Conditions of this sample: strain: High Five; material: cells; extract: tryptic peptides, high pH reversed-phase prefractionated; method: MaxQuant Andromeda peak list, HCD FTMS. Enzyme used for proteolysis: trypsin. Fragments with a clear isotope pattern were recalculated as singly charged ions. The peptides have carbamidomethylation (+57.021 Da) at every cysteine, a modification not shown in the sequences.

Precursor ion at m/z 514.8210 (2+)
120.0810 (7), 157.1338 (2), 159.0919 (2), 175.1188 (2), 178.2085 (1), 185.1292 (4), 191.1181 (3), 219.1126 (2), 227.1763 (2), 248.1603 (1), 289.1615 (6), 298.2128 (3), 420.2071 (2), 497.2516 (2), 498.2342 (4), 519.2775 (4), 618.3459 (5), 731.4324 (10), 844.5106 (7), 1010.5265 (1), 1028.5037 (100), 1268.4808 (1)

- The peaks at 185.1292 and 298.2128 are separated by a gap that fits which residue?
  With a residue mass of 113.0841, leucine or isoleucine (L/I) matches the gap of 113.0836.

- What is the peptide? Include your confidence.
  ALILVVGDTK
Confidence in the match: 0.99

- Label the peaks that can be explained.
  731.4324,y7
844.5106,y8
618.3459,y6
519.2775,y5
185.1292,b2
298.2128,b3
157.1338,a2
420.2071,y4
248.1603,y2

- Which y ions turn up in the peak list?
  y2, y4, y5, y6, y7 and y8.